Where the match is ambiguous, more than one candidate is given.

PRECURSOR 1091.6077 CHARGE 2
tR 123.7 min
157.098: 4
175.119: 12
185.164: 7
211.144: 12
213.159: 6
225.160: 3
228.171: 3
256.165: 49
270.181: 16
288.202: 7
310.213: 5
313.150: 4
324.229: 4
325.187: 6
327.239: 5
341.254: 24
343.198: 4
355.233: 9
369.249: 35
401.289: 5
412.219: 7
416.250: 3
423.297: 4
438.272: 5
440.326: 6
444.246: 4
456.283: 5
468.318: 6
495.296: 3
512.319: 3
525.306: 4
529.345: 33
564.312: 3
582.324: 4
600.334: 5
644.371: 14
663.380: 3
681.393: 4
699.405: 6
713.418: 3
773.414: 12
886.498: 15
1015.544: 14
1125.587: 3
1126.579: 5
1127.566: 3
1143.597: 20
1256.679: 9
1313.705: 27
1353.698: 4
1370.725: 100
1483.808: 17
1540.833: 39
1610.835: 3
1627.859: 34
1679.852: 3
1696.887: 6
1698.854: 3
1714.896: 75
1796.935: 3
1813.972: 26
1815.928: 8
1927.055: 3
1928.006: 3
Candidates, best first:
* VGVIVSSGIGGLQELEDQIIR, 99%
Formula: C95H164N26O32
Calculated monoisotopic mass: 2181.2005 Da
Mass error: +0.2 ppm
Explained intensity: 85%
Bonds covered: 19 of 20
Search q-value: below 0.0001
Source protein: 3-oxoacyl-[acyl-carrier-protein] synthase 2 (fabF, A0AAX1K2D4)
Protein positions: 101-121
Ions assigned:
175.119  y1
288.202  y2
401.289  y3
529.345  y4
644.371  y5
773.414  y6
886.498  y7
1015.544  y8
1143.597  y9
1256.679  y10
1313.705  y11
1370.725  y12
1483.808  y13
1540.833  y14
1627.859  y15
1714.896  y16
1813.972  y17
1927.055  y18
157.098  b2
256.165  b3
369.249  b4
468.318  b5
699.405  b8
512.319  y4-17
1125.587  y9-18
1126.579  y9-17
1353.698  y12-17
1610.835  y15-17
1696.887  y16-18
1796.935  y17-17
681.393  b8-18
228.171  a3
341.254  a4
440.326  a5
185.164  int(VI-28)
213.159  int(VI)
270.181  int(GVI)
355.233  int(QII)

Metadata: Sample organism: Streptococcus mutans serotype C. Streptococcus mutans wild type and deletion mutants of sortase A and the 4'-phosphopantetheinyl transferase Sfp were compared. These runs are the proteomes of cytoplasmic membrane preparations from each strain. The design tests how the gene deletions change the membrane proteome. The sample: material: cytoplasmic membrane; medium: Terleckyj defined medium; genotype: sfp deletion. Proteolytic enzyme: trypsin. Instrument used: Q Exactive HF.